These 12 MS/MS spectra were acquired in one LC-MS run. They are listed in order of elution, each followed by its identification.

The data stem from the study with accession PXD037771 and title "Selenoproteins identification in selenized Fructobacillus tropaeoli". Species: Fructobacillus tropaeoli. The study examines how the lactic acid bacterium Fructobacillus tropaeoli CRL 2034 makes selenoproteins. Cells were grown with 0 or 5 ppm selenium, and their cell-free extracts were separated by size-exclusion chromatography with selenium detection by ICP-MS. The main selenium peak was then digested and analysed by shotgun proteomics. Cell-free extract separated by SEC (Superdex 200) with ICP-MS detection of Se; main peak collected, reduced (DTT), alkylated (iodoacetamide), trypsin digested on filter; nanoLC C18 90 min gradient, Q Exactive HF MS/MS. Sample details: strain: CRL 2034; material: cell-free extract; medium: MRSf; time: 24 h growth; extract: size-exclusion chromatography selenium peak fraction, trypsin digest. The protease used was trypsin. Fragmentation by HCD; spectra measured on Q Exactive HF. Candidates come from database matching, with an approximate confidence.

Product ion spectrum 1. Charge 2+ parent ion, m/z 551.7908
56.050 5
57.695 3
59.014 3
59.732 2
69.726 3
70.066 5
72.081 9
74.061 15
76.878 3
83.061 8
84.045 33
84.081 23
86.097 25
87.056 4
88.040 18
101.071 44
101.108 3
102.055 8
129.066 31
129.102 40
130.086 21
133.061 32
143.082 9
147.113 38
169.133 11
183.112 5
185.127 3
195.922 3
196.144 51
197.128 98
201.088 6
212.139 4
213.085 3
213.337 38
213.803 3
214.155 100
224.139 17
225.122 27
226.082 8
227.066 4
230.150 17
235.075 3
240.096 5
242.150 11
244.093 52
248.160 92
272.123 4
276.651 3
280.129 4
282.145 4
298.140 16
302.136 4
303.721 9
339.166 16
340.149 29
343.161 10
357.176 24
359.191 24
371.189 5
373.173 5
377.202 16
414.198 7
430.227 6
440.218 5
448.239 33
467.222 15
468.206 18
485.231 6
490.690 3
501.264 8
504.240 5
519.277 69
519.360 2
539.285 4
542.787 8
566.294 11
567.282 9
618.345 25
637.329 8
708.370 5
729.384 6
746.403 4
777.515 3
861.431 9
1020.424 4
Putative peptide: QIDQVAAETK, 0.99
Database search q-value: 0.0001
Annotated peaks: [(147.113, "y1"), (248.160, "y2"), (377.202, "y3"), (448.239, "y4"), (519.277, "y5"), (618.345, "y6"), (746.403, "y7"), (861.431, "y8"), (242.150, "b2"), (357.176, "b3"), (485.231, "b4"), (129.102, "y1-H2O"), (130.086, "y1-NH3"), (230.150, "y2-H2O"), (359.191, "y3-H2O"), (430.227, "y4-H2O"), (501.264, "y5-H2O"), (729.384, "y7-NH3"), (224.139, "b2-H2O"), (225.122, "b2-NH3"), (339.166, "b3-H2O"), (340.149, "b3-NH3"), (467.222, "b4-H2O"), (468.206, "b4-NH3"), (566.294, "b5-H2O"), (567.282, "b5-NH3"), (637.329, "b6-H2O"), (708.370, "b7-H2O"), (101.071, "a1"), (214.155, "a2"), (542.787, "p-H2O 2+"), (143.082, "AA internal"), (201.088, "AE internal"), (244.093, "DQ internal"), (272.123, "AAE internal"), (302.136, "AET internal"), (343.161, "DQV internal"), (371.189, "VAAE internal"), (373.173, "AAET internal"), (414.198, "DQVA internal"), (72.081, "imm V"), (74.061, "imm T"), (84.045, "imm E-H2O"), (84.081, "imm K-NH3"), (86.097, "imm L/I"), (88.040, "imm D"), (101.108, "imm K"), (102.055, "imm E")]

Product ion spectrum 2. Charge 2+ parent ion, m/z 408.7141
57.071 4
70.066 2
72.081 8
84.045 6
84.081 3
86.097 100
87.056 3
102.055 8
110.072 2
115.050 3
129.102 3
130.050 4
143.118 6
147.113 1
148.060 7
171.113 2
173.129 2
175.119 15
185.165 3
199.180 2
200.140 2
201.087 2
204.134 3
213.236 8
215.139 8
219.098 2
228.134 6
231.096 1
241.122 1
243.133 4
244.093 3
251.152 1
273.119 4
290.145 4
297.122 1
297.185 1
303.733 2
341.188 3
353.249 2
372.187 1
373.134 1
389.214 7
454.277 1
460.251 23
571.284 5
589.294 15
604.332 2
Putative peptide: GGLEAVDR, 0.99
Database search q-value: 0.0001
Annotated peaks: [(175.119, "y1"), (290.145, "y2"), (389.214, "y3"), (460.251, "y4"), (589.294, "y5"), (115.050, "b2"), (228.134, "b3"), (273.119, "y2-NH3"), (372.187, "y3-NH3"), (571.284, "y5-H2O"), (87.056, "a2"), (200.140, "a3"), (143.118, "GL-CO internal"), (171.113, "GL internal"), (201.087, "EA internal"), (215.139, "LE-CO internal"), (243.133, "LE internal"), (72.081, "imm V"), (84.045, "imm E-H2O"), (86.097, "imm L/I"), (102.055, "imm E")]

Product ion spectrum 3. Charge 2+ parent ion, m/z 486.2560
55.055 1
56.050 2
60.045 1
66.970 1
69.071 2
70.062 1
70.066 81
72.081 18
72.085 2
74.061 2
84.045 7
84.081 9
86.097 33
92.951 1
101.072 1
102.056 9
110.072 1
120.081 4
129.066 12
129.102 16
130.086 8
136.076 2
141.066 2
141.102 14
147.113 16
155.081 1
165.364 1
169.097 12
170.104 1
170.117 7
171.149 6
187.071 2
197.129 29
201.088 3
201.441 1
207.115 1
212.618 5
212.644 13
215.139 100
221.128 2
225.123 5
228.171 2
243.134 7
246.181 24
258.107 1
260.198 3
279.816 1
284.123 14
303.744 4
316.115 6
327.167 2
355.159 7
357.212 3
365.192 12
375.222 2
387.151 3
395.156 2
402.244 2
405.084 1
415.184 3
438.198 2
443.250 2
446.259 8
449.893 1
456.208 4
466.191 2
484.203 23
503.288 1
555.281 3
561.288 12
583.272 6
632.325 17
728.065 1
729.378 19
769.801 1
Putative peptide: EIPADAEVK, 0.99
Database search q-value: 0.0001
Annotated peaks: [(147.113, "y1"), (246.181, "y2"), (375.222, "y3"), (446.259, "y4"), (561.288, "y5"), (632.325, "y6"), (729.378, "y7"), (365.192, "y7 2+"), (243.134, "b2"), (129.102, "y1-H2O"), (130.086, "y1-NH3"), (228.171, "y2-H2O"), (357.212, "y3-H2O"), (225.123, "b2-H2O"), (102.056, "a1"), (215.139, "a2"), (141.102, "PA-CO internal"), (169.097, "PA internal"), (187.071, "AD internal"), (201.088, "AE internal"), (258.107, "ADA internal"), (284.123, "PAD internal"), (316.115, "DAE internal"), (355.159, "PADA internal"), (387.151, "ADAE internal"), (415.184, "DAEV internal"), (484.203, "PADAE internal"), (583.272, "PADAEV internal"), (70.066, "imm P"), (72.081, "imm V"), (84.045, "imm E-H2O"), (84.081, "imm K-NH3"), (86.097, "imm L/I")]

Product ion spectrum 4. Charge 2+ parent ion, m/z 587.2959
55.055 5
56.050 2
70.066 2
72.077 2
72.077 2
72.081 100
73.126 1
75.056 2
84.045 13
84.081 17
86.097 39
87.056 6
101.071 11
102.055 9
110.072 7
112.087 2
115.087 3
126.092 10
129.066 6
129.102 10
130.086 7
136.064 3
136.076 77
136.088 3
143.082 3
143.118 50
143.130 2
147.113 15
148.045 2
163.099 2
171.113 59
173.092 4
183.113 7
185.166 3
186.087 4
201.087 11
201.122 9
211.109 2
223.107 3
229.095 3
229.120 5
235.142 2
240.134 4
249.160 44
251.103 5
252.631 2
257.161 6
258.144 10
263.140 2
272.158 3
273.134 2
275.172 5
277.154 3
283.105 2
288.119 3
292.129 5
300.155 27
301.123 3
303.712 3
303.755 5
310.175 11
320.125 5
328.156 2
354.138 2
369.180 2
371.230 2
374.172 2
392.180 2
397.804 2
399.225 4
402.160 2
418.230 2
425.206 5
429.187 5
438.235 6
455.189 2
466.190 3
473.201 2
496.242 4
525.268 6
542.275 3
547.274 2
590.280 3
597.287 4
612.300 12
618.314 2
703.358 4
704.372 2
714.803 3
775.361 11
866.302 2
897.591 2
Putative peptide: VAEVYSSYQK, 0.99
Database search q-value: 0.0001
Annotated peaks: [(147.113, "y1"), (275.172, "y2"), (438.235, "y3"), (525.268, "y4"), (612.300, "y5"), (775.361, "y6"), (171.113, "b2"), (300.155, "b3"), (399.225, "b4"), (129.102, "y1-H2O"), (130.086, "y1-NH3"), (257.161, "y2-H2O"), (258.144, "y2-NH3"), (143.118, "a2"), (272.158, "a3"), (371.230, "a4"), (173.092, "AE-CO internal"), (201.087, "AE internal"), (201.122, "EV-CO internal"), (211.109, "EV-H2O internal"), (223.107, "YS-CO internal"), (229.120, "EV internal"), (235.142, "VY-CO internal"), (251.103, "YS internal"), (263.140, "VY internal"), (292.129, "YQ internal"), (374.172, "EVY-H2O internal"), (392.180, "EVY internal"), (72.081, "imm V"), (84.045, "imm E-H2O"), (84.081, "imm K-NH3"), (101.071, "imm Q"), (102.055, "imm E"), (136.076, "imm Y")]

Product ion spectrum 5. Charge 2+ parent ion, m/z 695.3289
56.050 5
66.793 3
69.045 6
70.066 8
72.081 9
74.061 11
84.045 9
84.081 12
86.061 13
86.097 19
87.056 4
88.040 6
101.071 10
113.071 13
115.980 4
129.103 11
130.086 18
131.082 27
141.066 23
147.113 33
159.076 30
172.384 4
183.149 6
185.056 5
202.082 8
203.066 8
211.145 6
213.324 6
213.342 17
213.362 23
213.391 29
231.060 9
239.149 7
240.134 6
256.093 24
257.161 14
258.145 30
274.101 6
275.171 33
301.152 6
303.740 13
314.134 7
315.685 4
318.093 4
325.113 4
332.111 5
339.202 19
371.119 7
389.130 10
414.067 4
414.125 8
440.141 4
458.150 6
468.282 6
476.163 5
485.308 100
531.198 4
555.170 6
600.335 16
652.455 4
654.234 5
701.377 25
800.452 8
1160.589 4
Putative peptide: GTDDSNVTDPIQK, 0.99
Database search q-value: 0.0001
Annotated peaks: [(147.113, "y1"), (275.171, "y2"), (485.308, "y4"), (600.335, "y5"), (701.377, "y6"), (800.452, "y7"), (159.076, "b2"), (274.101, "b3"), (389.130, "b4"), (476.163, "b5"), (129.103, "y1-H2O"), (130.086, "y1-NH3"), (257.161, "y2-H2O"), (258.145, "y2-NH3"), (468.282, "y4-NH3"), (141.066, "b2-H2O"), (256.093, "b3-H2O"), (371.119, "b4-H2O"), (458.150, "b5-H2O"), (131.082, "a2"), (183.149, "PI-CO internal"), (185.056, "DS-H2O internal"), (202.082, "SN internal"), (203.066, "DS internal"), (211.145, "PI internal"), (231.060, "DD internal"), (301.152, "SNV internal"), (314.134, "TDP internal"), (318.093, "DDS internal"), (332.111, "TDD internal"), (339.202, "PIQ internal"), (70.066, "imm P"), (72.081, "imm V"), (74.061, "imm T"), (84.045, "imm Q-NH3"), (84.081, "imm K-NH3"), (86.097, "imm L/I"), (87.056, "imm N"), (88.040, "imm D"), (101.071, "imm Q")]

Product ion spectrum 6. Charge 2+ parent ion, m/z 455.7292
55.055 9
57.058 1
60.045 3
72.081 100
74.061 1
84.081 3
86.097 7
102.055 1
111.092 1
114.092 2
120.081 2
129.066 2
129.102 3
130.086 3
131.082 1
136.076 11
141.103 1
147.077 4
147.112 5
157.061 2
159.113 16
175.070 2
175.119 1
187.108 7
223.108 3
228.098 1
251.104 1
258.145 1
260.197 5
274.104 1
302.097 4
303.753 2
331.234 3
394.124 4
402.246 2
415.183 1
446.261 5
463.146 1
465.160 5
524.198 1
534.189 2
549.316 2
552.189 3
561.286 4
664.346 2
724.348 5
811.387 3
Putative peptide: VSYDDAIK, 0.99
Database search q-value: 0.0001
Annotated peaks: [(147.112, "y1"), (260.197, "y2"), (331.234, "y3"), (446.261, "y4"), (561.286, "y5"), (724.348, "y6"), (811.387, "y7"), (187.108, "b2"), (129.102, "y1-H2O"), (130.086, "y1-NH3"), (159.113, "a2"), (223.108, "SY-CO internal"), (251.104, "SY internal"), (302.097, "DDA internal"), (394.124, "YDD internal"), (415.183, "DDAI internal"), (465.160, "YDDA internal"), (60.045, "imm S"), (72.081, "imm V"), (84.081, "imm K-NH3"), (86.097, "imm L/I"), (136.076, "imm Y")]

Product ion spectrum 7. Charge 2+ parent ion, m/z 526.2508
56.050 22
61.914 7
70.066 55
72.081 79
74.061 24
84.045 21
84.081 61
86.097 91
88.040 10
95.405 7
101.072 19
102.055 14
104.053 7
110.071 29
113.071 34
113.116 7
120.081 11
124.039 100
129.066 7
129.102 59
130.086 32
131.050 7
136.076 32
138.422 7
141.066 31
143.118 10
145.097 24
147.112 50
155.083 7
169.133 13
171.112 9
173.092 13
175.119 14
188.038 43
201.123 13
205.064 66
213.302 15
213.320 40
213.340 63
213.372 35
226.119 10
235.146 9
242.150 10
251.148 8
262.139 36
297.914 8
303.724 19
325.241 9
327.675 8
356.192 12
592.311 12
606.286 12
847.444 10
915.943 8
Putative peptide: GM(ox)LQNMVDK, 0.95
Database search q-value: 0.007
Annotated peaks: [(147.112, "y1"), (262.139, "y2"), (606.286, "y5"), (847.444, "y7"), (205.064, "b2"), (129.102, "y1-H2O"), (130.086, "y1-NH3"), (141.066, "b2-CH4SO"), (356.192, "LQN internal"), (72.081, "imm V"), (84.045, "imm Q-NH3"), (84.081, "imm K-NH3"), (86.097, "imm L/I"), (88.040, "imm D"), (101.072, "imm Q"), (104.053, "imm M")]

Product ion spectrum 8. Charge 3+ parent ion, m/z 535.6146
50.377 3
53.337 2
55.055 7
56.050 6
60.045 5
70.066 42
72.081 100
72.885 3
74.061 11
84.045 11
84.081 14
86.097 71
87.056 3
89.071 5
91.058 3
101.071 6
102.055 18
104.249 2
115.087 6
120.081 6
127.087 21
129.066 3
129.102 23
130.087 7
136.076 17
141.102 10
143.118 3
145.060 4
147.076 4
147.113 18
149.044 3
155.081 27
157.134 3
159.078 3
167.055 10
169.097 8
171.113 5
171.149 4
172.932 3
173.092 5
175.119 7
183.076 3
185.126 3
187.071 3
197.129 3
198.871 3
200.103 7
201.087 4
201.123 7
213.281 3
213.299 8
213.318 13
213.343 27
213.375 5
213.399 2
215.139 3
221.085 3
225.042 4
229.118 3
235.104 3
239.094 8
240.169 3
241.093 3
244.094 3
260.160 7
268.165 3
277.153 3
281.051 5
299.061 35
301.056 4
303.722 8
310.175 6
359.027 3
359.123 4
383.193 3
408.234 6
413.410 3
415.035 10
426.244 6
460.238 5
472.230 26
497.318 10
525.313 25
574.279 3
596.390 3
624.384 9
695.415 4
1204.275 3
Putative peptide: RPATVVAEDENLYK, 0.90
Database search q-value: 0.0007
Annotated peaks: [(147.113, "y1"), (74.061, "y1 2+"), (310.175, "y2"), (426.244, "b4"), (525.313, "b5"), (624.384, "b6"), (695.415, "b7"), (129.102, "y1-H2O"), (130.087, "y1-NH3"), (147.076, "y2-NH3 2+"), (408.234, "b4-H2O"), (497.318, "a5"), (596.390, "a6"), (70.066, "imm P"), (72.081, "imm V"), (84.045, "imm E-H2O"), (84.081, "imm K-NH3"), (86.097, "imm L/I"), (87.056, "imm N"), (102.055, "imm E"), (136.076, "imm Y")]

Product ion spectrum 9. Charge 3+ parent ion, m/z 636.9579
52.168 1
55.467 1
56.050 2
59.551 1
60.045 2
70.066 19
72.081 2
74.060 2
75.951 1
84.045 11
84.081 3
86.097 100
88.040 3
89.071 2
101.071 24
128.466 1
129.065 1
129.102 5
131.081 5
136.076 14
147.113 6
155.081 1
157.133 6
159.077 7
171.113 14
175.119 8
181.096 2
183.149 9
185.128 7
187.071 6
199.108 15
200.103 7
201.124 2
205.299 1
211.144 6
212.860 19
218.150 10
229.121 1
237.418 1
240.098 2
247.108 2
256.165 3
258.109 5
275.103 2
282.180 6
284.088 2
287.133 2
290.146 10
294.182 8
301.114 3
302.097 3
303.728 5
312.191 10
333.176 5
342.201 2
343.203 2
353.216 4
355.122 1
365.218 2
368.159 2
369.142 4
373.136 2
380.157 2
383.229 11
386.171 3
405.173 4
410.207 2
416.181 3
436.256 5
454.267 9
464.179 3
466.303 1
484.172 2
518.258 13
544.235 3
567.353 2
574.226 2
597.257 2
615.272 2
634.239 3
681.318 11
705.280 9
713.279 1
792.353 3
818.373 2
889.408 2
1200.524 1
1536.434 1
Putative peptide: SAQEQADADLAQYGQDAK, 0.99
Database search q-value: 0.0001
Annotated peaks: [(147.113, "y1"), (74.060, "y1 2+"), (218.150, "y2"), (333.176, "y3"), (518.258, "y5"), (681.318, "y6"), (159.077, "b2"), (287.133, "b3"), (416.181, "b4"), (544.235, "b5"), (615.272, "b6"), (129.102, "y1-H2O"), (201.124, "y2-NH3"), (792.353, "y7-NH3"), (597.257, "b6-H2O"), (713.279, "b7-NH3"), (60.045, "a1"), (131.081, "a2"), (258.109, "ADA internal"), (301.114, "GQD internal"), (302.097, "DAD internal"), (373.136, "ADAD internal"), (464.179, "YGQD internal"), (84.045, "imm E-H2O"), (84.081, "imm K-NH3"), (86.097, "imm L/I"), (88.040, "imm D"), (101.071, "imm Q"), (136.076, "imm Y")]

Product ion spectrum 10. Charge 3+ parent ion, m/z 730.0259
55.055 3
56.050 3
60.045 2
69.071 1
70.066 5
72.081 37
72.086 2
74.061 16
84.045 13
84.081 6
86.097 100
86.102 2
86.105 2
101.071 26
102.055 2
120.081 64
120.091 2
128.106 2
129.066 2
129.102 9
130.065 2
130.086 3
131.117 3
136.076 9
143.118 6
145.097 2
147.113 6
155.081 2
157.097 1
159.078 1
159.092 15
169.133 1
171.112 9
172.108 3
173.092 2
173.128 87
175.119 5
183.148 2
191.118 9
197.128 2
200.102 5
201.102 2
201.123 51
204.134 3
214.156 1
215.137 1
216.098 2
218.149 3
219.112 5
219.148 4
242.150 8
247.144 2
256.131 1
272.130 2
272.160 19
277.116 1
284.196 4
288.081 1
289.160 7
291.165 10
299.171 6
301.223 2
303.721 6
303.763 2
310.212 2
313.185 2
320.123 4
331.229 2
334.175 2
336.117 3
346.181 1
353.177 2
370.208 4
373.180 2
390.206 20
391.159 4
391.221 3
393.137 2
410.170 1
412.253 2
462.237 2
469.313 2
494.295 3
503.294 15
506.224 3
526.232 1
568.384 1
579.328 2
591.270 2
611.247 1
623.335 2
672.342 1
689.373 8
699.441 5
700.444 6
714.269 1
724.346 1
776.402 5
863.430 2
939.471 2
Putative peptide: TVAFGDYGLQATTSSWITNR, 0.99
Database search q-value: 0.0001
Annotated peaks: [(175.119, "y1"), (289.160, "y2"), (390.206, "y3"), (503.294, "y4"), (689.373, "y5"), (776.402, "y6"), (863.430, "y7"), (201.123, "b2"), (272.160, "b3"), (591.270, "b6"), (272.130, "y2-NH3"), (373.180, "y3-NH3"), (672.342, "y5-NH3"), (74.061, "a1"), (173.128, "a2"), (724.346, "p-NH3 3+"), (143.118, "VA-CO internal"), (145.097, "AT-CO internal"), (155.081, "AT-H2O internal"), (171.112, "VA internal"), (172.108, "QA-CO internal"), (173.092, "AT internal"), (191.118, "AF-CO internal"), (197.128, "IT-H2O internal"), (200.102, "QA internal"), (214.156, "LQ-CO internal"), (215.137, "IT internal"), (216.098, "TN internal"), (219.112, "AF internal"), (242.150, "LQ internal"), (299.171, "GLQ internal"), (313.185, "LQA internal"), (320.123, "FGD internal"), (334.175, "YGL internal"), (336.117, "GDY internal"), (370.208, "GLQA internal"), (391.159, "AFGD internal"), (393.137, "GDYG internal"), (462.237, "YGLQ internal"), (60.045, "imm S"), (72.081, "imm V"), (84.045, "imm Q-NH3"), (86.097, "imm L/I"), (101.071, "imm Q"), (120.081, "imm F"), (136.076, "imm Y"), (159.092, "imm W")]

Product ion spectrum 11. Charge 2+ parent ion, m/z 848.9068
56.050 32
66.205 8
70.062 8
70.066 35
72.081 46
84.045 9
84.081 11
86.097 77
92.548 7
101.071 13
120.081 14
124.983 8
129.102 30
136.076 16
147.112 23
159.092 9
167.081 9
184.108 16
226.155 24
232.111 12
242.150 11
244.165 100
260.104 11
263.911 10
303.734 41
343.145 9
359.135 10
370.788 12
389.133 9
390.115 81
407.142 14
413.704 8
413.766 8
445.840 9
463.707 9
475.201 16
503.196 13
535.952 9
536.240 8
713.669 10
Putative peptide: QMM(ox)IYEALGWDVPK, 0.85
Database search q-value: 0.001
Annotated peaks: [(147.112, "y1"), (244.165, "y2"), (260.104, "b2"), (407.142, "b3"), (129.102, "y1-H2O"), (226.155, "y2-H2O"), (343.145, "b3-CH4SO"), (389.133, "b3-H2O"), (390.115, "b3-NH3"), (503.196, "b4-NH3"), (101.071, "a1"), (232.111, "a2"), (242.150, "ALG internal"), (359.135, "GWD internal"), (70.066, "imm P"), (72.081, "imm V"), (84.045, "imm E-H2O"), (84.081, "imm K-NH3"), (86.097, "imm L/I"), (136.076, "imm Y"), (159.092, "imm W")]

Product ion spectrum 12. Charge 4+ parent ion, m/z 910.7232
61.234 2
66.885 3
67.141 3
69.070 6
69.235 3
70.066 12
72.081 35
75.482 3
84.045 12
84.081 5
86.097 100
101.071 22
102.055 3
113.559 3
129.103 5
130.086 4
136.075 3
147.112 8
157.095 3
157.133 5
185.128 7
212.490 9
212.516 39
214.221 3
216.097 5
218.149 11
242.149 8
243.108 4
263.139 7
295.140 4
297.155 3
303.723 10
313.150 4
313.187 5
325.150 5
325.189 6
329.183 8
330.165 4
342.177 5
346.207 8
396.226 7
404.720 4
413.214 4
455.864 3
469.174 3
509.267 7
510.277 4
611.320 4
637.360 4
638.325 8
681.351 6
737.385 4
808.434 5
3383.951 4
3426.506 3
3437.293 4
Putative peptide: QNVAPAGVAIQPSQGQITLDLSQLTQDGQTAYQAK, 0.90
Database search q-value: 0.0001
Annotated peaks: [(147.112, "y1"), (218.149, "y2"), (346.207, "y3"), (509.267, "y4"), (681.351, "y6"), (243.108, "b2"), (342.177, "b3"), (413.214, "b4"), (638.325, "b7"), (737.385, "b8"), (808.434, "b9"), (129.103, "y1-H2O"), (130.086, "y1-NH3"), (329.183, "y3-NH3"), (325.150, "b3-NH3"), (101.071, "a1"), (157.095, "GV internal"), (157.133, "AI-CO internal"), (185.128, "AI internal"), (216.097, "SQ internal"), (242.149, "IQ internal"), (295.140, "QPS-H2O internal"), (297.155, "APAG internal"), (313.150, "QPS internal"), (313.187, "AIQ internal"), (330.165, "TLD internal"), (396.226, "PAGVA internal"), (70.066, "imm P"), (72.081, "imm V"), (84.045, "imm Q-NH3"), (84.081, "imm K-NH3"), (86.097, "imm L/I"), (136.075, "imm Y")]